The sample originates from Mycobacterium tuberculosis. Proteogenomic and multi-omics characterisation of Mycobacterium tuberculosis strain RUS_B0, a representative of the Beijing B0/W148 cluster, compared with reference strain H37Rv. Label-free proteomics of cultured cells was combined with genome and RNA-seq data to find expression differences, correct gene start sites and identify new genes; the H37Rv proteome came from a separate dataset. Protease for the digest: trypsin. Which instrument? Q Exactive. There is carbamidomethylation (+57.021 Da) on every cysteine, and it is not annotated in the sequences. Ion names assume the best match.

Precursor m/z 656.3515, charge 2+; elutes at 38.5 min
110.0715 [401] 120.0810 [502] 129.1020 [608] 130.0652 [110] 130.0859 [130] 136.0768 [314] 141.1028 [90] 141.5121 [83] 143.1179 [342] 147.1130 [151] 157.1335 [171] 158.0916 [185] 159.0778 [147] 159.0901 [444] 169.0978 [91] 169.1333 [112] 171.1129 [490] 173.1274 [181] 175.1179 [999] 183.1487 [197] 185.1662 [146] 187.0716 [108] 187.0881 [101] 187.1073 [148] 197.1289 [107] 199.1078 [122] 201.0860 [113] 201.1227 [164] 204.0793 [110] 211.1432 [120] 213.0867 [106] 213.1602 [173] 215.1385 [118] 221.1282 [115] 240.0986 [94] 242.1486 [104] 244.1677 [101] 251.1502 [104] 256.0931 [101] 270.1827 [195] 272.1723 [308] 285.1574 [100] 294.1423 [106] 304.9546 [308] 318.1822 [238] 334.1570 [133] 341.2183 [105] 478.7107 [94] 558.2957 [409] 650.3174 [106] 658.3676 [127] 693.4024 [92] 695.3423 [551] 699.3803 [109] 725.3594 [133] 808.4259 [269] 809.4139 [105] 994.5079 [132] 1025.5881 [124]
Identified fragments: 175.1179 is y1; 695.3423 is y7; 120.0810 is Imm-F; 171.1129 is b2; 159.0901 is Imm-W; 558.2957 is y6; 110.0715 is Imm-H; 143.1179 is a2; 808.4259 is y8; 318.1822 is b3; 158.0916 is y1-NH3; 994.5079 is y9
Best hit: AVFWLHGTPGAR (0.90)
Monoisotopic mass: 1310.6884 Da
Error: +0.0 ppm
Intensity explained: 42%
Cleavages seen: 6 of 11
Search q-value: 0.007
Neutral mass: 1310.688 Da
Order not shown by the fragments: A1-V2, G7-A11